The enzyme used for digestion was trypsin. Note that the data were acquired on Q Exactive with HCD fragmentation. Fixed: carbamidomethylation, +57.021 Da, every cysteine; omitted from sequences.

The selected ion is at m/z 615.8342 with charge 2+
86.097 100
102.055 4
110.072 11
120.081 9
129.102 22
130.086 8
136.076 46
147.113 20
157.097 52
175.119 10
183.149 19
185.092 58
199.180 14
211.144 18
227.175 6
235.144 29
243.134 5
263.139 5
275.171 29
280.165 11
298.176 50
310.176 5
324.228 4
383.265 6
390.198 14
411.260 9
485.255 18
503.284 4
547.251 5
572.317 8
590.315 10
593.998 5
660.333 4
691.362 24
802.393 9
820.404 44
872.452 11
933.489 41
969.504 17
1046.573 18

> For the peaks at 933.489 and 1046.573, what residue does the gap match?
The observed gap, 113.084, agrees with the residue mass of leucine or isoleucine (L/I), 113.084.

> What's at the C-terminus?
The residue is lysine (K).

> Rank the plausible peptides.
SPLLETSIDGAK
Certainty: 99%

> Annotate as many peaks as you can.
147.113 is y1, 275.171 is y3, 390.198 is y4, 503.284 is y5, 590.315 is y6, 691.362 is y7, 820.404 is y8, 933.489 is y9, 1046.573 is y10, 572.317 is y11^2+, 185.092 is b2, 298.176 is b3, 411.260 is b4, 129.102 is y1-H2O, 130.086 is y1-NH3, 802.393 is y8-H2O, 280.165 is b3-H2O, 157.097 is a2, 383.265 is a4, 183.149 is int. PL-CO, 199.180 is int. LL-CO, 211.144 is int. PL, 227.175 is int. LL, 243.134 is int. LE, 324.228 is int. PLL, 86.097 is immonium L/I, 102.055 is immonium E